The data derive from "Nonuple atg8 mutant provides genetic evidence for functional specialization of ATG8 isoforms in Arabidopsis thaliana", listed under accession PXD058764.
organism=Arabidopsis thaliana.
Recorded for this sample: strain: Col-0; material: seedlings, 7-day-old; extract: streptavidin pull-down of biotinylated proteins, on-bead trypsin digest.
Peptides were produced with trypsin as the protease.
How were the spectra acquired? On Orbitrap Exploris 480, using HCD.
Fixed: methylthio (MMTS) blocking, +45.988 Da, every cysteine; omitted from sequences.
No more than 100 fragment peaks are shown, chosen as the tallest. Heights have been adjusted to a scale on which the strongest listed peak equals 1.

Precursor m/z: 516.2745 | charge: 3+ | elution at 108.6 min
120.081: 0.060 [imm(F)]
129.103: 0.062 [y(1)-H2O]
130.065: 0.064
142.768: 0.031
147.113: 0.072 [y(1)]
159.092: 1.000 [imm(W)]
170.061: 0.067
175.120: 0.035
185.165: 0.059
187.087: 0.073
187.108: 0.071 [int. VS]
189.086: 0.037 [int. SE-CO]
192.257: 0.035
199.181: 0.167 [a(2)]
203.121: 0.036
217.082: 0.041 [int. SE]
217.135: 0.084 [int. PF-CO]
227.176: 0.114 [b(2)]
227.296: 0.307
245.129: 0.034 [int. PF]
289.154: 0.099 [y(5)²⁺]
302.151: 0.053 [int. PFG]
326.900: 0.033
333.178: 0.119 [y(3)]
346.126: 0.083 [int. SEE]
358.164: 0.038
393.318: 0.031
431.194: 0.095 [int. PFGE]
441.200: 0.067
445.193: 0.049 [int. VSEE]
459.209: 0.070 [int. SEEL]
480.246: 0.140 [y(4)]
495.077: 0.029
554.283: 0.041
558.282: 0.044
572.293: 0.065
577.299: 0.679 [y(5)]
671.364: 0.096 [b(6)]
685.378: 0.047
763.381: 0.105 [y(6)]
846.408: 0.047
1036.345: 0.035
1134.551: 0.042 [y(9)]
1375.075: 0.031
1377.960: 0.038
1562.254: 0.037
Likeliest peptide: LLVSEELWPFGEK (very strong)
Elemental formula: C74H111N15O21 | Calculated mass: 1545.8079 Da | Error: -4.0 ppm | Matched intensity: 72% | Backbone bonds with an ion: 8 of 12 | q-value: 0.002 | Observed mass: 1545.802 Da | Order not fixed by the main ion series: V3-S4, G11-E12